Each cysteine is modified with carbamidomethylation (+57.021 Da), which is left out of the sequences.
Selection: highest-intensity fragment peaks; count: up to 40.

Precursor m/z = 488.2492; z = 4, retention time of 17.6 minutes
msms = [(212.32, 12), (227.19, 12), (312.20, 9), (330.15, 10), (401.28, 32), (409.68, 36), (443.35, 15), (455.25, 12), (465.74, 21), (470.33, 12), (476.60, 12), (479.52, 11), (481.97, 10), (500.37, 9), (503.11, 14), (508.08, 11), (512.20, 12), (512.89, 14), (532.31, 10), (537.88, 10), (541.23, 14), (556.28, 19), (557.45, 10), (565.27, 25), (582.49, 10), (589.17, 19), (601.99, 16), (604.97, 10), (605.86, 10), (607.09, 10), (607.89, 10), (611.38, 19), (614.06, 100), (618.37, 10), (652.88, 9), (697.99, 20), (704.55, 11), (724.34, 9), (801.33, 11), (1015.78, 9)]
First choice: IIEEAPAPNMEHDTRVK
Posterior probability: 99%
Modifications: none | Calculated mass: 1948.9677 Da | Error: +0.0 ppm | Cleavages seen: 6 of 16 | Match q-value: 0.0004 | Protein: Methylcrotonoyl-CoA carboxylase subunit alpha, mitochondrial (mccc-1, O45430) | Organism: Caenorhabditis elegans | Observed mass: 1948.968 Da | Stretches of unproven order: E3-A5, P6-A7, N9-H12, T14-K17
Fragment assignments: y(4) = 503.11, y(5) = 618.37, y(9)^2 = 565.27, y(10)^2 = 614.06, y(10)^3 = 409.68, y(12)^2 = 697.99, y(12)^3 = 465.74, b(2) = 227.19, b(5) = 556.28, y(10)-18^2 = 604.97, b(7) or b(13)^2 = 724.34

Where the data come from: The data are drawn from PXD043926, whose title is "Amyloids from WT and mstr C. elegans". Organism(s): Caenorhabditis elegans. Sample details: strain: N2; genotype: wild type; material: whole worms; time: young adult; extract: amyloid enrichment (water-recovered, NaCl-precipitated insoluble fraction). Digestion enzyme: trypsin. Instrument and fragmentation method: Orbitrap Fusion Lumos, HCD. Fragments were measured at unit resolution, so match them within 0.5 m/z.